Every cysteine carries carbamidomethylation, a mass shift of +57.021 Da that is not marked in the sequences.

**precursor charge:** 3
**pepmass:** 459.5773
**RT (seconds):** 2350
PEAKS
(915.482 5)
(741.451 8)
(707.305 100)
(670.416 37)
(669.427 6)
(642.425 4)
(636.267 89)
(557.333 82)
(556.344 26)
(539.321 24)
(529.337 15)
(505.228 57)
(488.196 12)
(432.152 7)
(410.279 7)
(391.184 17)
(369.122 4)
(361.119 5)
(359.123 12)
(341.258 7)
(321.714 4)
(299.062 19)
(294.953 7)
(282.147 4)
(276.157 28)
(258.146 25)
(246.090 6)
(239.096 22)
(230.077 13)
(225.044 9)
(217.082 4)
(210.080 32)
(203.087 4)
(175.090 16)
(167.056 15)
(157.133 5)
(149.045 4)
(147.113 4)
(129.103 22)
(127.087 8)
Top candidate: KVISQ(deam)IAMNDEK
Estimated confidence: 0.99
Not ruled out: none close
PTMs: deamidation on Q5; Formula: C58H101N15O21S; Monoisotopic mass: 1375.7017 Da; Protein's organism: Homo sapiens; Neutral mass: 1375.710 Da; Order not shown by the fragments: K1-I3, S4-Q5
What each peak is: 147.113 y1 | 276.157 y2 | 391.184 y3 | 505.228 y4 | 636.267 y5 | 707.305 y6 | 341.258 b3 | 557.333 b5 | 670.416 b6 | 741.451 b7 | 129.103 y1-H2O | 258.146 y2-H2O | 488.196 y4-NH3 | 410.279 b4-H2O | 539.321 b5-H2O | 529.337 a5 | 642.425 a6 | 175.090 int. AM-CO | 203.087 int. AM | 217.082 int. SQ(deam) | 230.077 int. ND | 246.090 int. MN | 359.123 int. NDE | 361.119 int. MND

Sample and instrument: Sample species: Homo sapiens. The digesting enzyme was trypsin. Which fragmentation method? HCD.